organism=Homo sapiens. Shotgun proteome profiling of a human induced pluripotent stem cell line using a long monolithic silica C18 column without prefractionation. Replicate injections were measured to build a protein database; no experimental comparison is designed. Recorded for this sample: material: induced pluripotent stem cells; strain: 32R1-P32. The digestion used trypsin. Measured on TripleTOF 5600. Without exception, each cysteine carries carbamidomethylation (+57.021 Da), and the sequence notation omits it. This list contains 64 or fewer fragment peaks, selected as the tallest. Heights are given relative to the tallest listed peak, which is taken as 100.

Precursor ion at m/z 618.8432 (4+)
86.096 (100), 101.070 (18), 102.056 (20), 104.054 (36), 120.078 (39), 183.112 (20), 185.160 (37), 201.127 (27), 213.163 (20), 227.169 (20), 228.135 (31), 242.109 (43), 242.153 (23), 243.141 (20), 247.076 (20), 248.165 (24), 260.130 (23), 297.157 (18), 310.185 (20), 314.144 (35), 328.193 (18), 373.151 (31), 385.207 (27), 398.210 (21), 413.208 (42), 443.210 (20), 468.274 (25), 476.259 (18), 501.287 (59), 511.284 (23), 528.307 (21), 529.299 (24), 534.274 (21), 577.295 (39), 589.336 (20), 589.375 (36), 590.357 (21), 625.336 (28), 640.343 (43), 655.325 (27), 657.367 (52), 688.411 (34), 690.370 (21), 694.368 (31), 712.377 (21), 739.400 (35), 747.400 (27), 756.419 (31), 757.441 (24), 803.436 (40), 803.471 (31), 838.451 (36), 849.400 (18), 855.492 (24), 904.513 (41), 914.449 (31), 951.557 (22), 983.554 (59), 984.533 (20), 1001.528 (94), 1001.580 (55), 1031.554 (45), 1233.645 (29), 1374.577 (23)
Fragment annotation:
m/z 248.165: y2
m/z 688.411: y6
m/z 803.436: y7
m/z 904.513: y8
m/z 501.287: y9++
m/z 1233.645: y11
m/z 228.135: b2
m/z 529.299: b5
m/z 657.367: b6
m/z 756.419: b7
m/z 855.492: b8
m/z 983.554: y9-H2O
m/z 984.533: y9-NH3
m/z 398.210: b4-H2O
m/z 511.284: b5-H2O
m/z 640.343: b6-NH3
m/z 739.400: b7-NH3
m/z 838.451: b8-NH3
m/z 951.557: b9-NH3
m/z 413.208: internal PTDV
m/z 86.096: immonium L/I
m/z 101.070: immonium Q
m/z 102.056: immonium E
m/z 104.054: immonium M
Top candidate: LNTSIQVVLLSATMPTDVLEVTK 99%
Modified residues: none | Mass error: -4.8 ppm | Share of listed intensity explained: 43% | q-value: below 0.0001 | Source protein: Eukaryotic initiation factor 4A-II (EIF4A2, Q14240) | Protein positions: 204-226